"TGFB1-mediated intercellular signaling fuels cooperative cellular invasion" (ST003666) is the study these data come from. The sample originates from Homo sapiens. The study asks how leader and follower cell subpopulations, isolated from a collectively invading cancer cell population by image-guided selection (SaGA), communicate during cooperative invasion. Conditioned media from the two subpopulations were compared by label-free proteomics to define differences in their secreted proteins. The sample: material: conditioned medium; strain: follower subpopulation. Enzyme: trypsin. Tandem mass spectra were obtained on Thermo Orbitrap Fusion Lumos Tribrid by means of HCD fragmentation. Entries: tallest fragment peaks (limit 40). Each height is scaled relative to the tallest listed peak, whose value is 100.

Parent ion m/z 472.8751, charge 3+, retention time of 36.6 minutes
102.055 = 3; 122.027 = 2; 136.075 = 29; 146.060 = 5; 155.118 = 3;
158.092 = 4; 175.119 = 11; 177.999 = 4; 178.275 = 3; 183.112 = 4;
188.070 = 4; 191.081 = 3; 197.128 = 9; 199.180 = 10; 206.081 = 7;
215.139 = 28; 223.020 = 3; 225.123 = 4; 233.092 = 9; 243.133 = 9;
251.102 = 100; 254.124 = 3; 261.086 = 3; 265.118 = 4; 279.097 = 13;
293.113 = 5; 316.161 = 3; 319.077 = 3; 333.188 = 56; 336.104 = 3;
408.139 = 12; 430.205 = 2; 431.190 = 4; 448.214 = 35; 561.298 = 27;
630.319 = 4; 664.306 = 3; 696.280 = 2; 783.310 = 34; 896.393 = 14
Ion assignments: 175.12 y1+ +R; 333.19 y3+ +GT; 448.21 y4+ +D; 561.30 y5+ +L; 783.31 y6+ +C[+119.0041]; 896.39 y7+ +L; 279.10 b2+ +DY; 408.14 b3+ +E; 158.09 y1-NH3+; 316.16 y3-NH3+; 430.21 y4-H2O+; 431.19 y4-NH3+; 261.09 b2-H2O+; 251.10 a2+; 215.14 EL-CO internal; 225.12 EL-H2O internal; 243.13 EL internal; 265.12 YE-CO internal; 293.11 YE internal; 336.10 LC[+119.0041] internal; 102.06 immonium E; 136.08 immonium Y
Putative peptide: DYELLC[+119.0041]LDGTR - 90%
PTMs: cysteinylation on C6
Calculated mass: 1415.6061 Da
Matched intensity: 83%
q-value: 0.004
Protein match: Serotransferrin (TF, P02787)
Residues: 577-587
Taxon: Homo sapiens
Precursor neutral mass: 1415.603 Da